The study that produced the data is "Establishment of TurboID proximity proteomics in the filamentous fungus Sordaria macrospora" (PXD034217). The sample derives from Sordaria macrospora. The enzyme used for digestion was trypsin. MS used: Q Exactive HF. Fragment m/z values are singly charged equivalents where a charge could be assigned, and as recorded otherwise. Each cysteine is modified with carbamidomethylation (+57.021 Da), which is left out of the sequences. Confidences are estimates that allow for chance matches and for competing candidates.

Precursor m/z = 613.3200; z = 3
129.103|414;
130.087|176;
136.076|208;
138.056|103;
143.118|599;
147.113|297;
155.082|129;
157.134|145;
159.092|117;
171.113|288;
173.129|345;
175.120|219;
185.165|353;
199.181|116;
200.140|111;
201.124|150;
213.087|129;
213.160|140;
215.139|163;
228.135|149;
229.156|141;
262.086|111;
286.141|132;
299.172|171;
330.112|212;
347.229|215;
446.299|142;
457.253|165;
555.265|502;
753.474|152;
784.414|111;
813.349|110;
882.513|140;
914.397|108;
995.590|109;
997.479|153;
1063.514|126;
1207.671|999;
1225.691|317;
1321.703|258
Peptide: AVQAM(+15.99)NPDLEGHIVSLK
Confidence: almost certain, 99%
Modifications: oxidation on M5 | Elemental formula: C79H132N22O26S | Precursor mass error: -1.2 ppm | Explained intensity: 63% | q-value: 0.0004 | Source protein: Ubiquitin-activating enzyme E1 1 (SMACR_01774, A0A8S9A3E3) | Species: Sordaria macrospora
What each peak is: 129.103 = y1-H2O; 130.087 = y1-NH3; 143.118 = a2; 147.113 = y1; 171.113 = b2; 173.129 = internal-SL-CO; 185.165 = internal-IV-CO; 200.140 = internal-VQ-CO; 201.124 = internal-SL; 213.087 = internal-PD; 213.160 = internal-IV; 215.139 = y4-NH3++; 228.135 = internal-VQ; 262.086 = internal-M(+15.99)N; 299.172 = b3; 347.229 = y3; 446.299 = y4; 882.513 = y8; 995.590 = y9; 1207.671 = y11; 1321.703 = y12